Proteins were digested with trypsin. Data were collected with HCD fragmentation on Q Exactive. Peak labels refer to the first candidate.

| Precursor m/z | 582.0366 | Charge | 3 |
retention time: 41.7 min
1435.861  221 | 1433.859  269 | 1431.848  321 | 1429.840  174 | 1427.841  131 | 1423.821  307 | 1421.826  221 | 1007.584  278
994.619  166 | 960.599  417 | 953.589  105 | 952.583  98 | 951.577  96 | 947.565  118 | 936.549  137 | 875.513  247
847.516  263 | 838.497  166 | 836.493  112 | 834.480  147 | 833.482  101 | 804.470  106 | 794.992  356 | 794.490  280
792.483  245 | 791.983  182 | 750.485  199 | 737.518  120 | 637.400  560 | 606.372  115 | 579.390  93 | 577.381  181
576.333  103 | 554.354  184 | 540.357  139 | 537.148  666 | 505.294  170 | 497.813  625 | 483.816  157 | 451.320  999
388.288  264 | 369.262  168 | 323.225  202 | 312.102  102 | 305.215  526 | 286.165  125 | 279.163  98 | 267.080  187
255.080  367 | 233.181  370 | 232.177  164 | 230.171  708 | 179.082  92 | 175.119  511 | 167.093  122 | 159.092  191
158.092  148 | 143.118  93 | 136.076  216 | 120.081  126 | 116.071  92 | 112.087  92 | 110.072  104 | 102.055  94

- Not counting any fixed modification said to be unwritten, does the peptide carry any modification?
  Yes, it carries a TMTpro tag on the N-terminus, a TMTpro tag on K1 and a TMTpro tag on K7.

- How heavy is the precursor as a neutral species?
  Result 1743.088 Da; calc: (m/z − 1.00728) × 3.

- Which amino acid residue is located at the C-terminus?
  The residue is lysine (K).

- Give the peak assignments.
  102.055 -> immonium E, 159.092 -> immonium W, 305.215 -> intact tag, 369.262 -> b1^2, 451.320 -> y1, 497.813 -> b4^2, 554.354 -> b5^2, 637.400 -> y2, 737.518 -> b1, 750.485 -> y3, 936.549 -> y5, 994.619 -> b4, 1007.584 -> y6

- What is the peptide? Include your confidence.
  [+304.2071]-K[+304.2071]AGEIWK[+304.2071]
Confidence: high, 98%
Lower-ranked matches: -

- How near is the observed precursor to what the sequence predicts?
  The calculated value is m/z 582.0361, and the resulting error is +0.9 ppm.

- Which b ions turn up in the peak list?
  b1, b4 and b5.

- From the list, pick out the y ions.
  y1, y2, y3, y5 and y6.